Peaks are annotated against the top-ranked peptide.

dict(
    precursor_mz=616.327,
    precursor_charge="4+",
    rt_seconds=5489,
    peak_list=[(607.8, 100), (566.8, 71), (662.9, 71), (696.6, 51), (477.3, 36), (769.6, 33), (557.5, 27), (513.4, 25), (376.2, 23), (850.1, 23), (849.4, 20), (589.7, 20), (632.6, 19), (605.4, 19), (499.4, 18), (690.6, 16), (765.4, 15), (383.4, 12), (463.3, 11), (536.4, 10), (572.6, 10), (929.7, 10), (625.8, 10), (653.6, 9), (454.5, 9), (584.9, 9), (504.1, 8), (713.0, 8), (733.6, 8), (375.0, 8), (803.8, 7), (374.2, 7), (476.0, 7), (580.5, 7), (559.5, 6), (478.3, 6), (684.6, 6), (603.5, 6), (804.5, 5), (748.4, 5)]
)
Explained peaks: 376.2 (y1) | 477.3 (y2) | 605.4 (y3) | 765.4 (y4) | 383.4 (y4++) | 463.3 (y5++) | 733.6 (y10++) | 499.4 (b4++) | 713.0 (b8++) | 769.6 (b9++) | 513.4 (b9+++) | 849.4 (b10++) | 566.8 (b10+++) | 929.7 (b11++) | 662.9 (b12+++) | 696.6 (b13+++) | 748.4 (y4-NH3) | 478.3 (y2 M+1)
Sequence: [TMT6plex]-IC[Carbamidomethyl]K[TMT6plex]HPESNLC[Carbamidomethyl]C[Carbamidomethyl]QTK[TMT6plex] - firm
PTMs: a TMT 6/10/11-plex tag on the N-terminus, carbamidomethylation on C2, a TMT 6/10/11-plex tag on K3, carbamidomethylation on C10, carbamidomethylation on C11 and a TMT 6/10/11-plex tag on K14
Calculated mass: 2461.2848 Da

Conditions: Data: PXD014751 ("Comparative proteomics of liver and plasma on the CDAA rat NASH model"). The sample analysed here came from Rattus norvegicus. Protease used: trypsin. The instrument was Orbitrap Fusion Lumos, and the fragmentation method was CID. MS2 resolution: low (0.5 m/z tolerance).